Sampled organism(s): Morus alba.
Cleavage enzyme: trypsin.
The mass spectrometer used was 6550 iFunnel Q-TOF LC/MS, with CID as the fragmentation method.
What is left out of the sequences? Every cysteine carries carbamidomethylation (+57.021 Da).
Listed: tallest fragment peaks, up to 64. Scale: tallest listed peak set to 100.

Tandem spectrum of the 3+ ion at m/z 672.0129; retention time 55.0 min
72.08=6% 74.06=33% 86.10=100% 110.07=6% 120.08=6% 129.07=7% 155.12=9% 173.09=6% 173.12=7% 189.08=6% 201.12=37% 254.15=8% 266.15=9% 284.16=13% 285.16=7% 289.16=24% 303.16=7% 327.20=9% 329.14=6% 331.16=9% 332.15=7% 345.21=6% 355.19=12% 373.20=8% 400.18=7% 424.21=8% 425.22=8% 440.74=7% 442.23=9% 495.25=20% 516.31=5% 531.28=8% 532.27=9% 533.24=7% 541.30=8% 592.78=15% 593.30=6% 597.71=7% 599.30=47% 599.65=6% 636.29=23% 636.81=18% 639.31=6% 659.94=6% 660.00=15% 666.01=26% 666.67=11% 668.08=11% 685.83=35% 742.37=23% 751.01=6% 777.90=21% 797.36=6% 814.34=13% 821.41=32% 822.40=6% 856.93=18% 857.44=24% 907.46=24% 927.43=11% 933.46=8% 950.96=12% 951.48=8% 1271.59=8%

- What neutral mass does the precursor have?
  Taking the proton mass 1.00728 off the m/z and then multiplying by 3 gives 2013.017 Da.

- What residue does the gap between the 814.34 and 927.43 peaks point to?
  Peak-to-peak difference 113.09; matches leucine or isoleucine (L/I), residue mass 113.08.

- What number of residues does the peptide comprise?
  It has 20 residues.

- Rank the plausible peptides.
  LSTASAIVSGTVLGTHDDNR
Confidence in the match: 0.99

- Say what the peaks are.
  86.10 (imm. L/I), 201.12 (b2+), 685.83 (y13++), 74.06 (imm. T), 821.41 (y16++), 666.01 (prec-H2O+++), 289.16 (y2+), 907.46 (y18++), 742.37 (y14++), 636.29 (y12++), 777.90 (y15++), 856.93 (y17++), 592.78 (y11++), 814.34 (y7+), 284.16 (b3-H2O+), 950.96 (y19++), 355.19 (b4-H2O+), 927.43 (y8+), 442.23 (b5-H2O+), 531.28 (b6+), 1271.59 (y12+), 373.20 (b4+), 173.12 (a2+), 173.09 (internal TA), 72.08 (imm. V), 110.07 (imm. H)

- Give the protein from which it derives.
  Leucine aminopeptidase 3 (L484_002874, W9RX96, Morus notabilis), residues 205 to 224.

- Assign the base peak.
  What appears at m/z 86.10 is imm. L/I, namely the immonium ion of leucine or isoleucine.

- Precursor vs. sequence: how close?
  Calc. m/z 672.0115, error +2.1 ppm.